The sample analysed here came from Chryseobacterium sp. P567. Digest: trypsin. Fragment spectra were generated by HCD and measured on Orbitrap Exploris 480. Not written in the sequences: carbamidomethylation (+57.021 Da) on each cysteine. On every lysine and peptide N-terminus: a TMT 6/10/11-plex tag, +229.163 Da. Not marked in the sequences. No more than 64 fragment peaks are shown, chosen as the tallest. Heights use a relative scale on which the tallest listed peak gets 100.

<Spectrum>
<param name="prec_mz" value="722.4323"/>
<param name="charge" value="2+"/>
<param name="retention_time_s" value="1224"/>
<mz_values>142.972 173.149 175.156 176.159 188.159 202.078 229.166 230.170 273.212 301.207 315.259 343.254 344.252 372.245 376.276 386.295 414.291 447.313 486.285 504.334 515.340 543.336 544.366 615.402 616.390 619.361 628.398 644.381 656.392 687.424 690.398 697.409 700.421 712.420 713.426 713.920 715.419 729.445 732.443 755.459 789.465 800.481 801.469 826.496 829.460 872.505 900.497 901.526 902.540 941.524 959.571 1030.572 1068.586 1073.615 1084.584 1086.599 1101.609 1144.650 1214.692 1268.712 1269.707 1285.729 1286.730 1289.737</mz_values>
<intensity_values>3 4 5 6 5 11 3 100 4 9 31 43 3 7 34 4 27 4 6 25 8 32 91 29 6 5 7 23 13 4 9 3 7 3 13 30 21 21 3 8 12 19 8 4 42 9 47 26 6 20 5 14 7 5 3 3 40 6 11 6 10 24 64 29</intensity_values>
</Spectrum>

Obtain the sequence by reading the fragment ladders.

Since the precursor at m/z 722.4323 has charge 2+, its neutral mass is 1442.850 Da.

Reading from the C-terminal end, the y series starts at water plus a proton (19.018):
y1 376.276: +357.258 = K(+229.16)
y2 447.313: +71.037 = A
y3 544.366: +97.053 = P
y4 615.402: +71.036 = A
y5 729.445: +114.043 = N
y6 800.481: +71.036 = A
y7 901.526: +101.045 = T
y8 1030.572: +129.046 = E
y9 1101.609: +71.037 = A
Interval from the last y ion to the full peptide (MH+): 342.25 = L/I with the terminal +229.16

b ladder as read from the N-terminus, with a proton (1.007) as the base:
b1 343.254: +342.247 = L/I with the terminal +229.16
b2 414.291: +71.037 = A
b3 543.336: +129.045 = E
b4 644.381: +101.045 = T
b5 715.419: +71.038 = A
b6 829.460: +114.041 = N
b7 900.497: +71.037 = A
b9 1068.586: +168.089 = a gap that may be A + P (this step gives no order)
Interval from the last b ion to the full peptide (MH+ less H2O): 357.26 = K(+229.16)

Assigned peptide IAETANAPAK, theoretical mass 1442.850 Da. The mass differences alone cannot distinguish L from I.

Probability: 0.99
Fragment ions:
y(1) 376.276
y(2) 447.313
y(3) 544.366
y(4) 615.402
y(5) 729.445
y(6) 800.481
y(7) 901.526
y(8) 1030.572
y(9) 1101.609
b(1) 343.254
b(2) 414.291
b(3) 543.336
b(4) 644.381
b(5) 715.419
b(6) 829.460
b(7) 900.497
b(9) 1068.586
y(5)-NH3 712.420
y(9)-NH3 1084.584
b(5)-H2O 697.409
a(1) 315.259
a(2) 386.295
a(3) 515.340
a(4) 616.390
a(5) 687.424
a(6) 801.469
a(7) 872.505
parent-H2O²⁺ 713.426
parent-NH3²⁺ 713.920
whole tag 230.170